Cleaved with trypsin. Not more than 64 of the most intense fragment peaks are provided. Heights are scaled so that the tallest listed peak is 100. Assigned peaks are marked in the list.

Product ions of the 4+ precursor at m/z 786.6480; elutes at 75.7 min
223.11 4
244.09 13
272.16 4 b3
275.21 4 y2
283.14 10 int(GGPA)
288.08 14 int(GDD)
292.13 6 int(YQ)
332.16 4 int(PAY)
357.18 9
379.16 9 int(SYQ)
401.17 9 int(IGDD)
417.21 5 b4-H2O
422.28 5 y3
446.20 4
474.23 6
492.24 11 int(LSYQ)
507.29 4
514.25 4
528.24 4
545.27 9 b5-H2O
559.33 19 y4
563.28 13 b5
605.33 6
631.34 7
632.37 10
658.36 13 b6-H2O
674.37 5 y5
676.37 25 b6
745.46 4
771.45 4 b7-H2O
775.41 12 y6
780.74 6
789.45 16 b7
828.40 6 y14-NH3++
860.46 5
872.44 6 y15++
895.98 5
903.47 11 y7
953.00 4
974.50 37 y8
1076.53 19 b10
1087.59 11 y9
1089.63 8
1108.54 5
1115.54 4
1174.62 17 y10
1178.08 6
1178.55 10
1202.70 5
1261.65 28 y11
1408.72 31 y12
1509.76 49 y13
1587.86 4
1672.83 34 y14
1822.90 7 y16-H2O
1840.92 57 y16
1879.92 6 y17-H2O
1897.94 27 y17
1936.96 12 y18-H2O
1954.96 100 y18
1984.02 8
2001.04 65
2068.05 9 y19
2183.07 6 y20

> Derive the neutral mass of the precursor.
It comes to 3142.563 Da, via (m/z − 1.00728) × 4.

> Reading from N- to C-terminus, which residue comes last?
Lysine [K].

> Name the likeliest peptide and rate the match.
ALSYQLIGDDLGGPAYTFSSIAQTDHFKK
How sure: 99%
Other candidates: n/a
Further peaks fit a co-eluting peptide: QDLPNAMNAAEITDKLGLSSLR (3+), giving b2 at 244.09 | b3 at 357.18 | y6 at 632.37 | y7 at 745.46 | y10 at 1089.63 | y15 at 1587.86 | y19 at 2001.04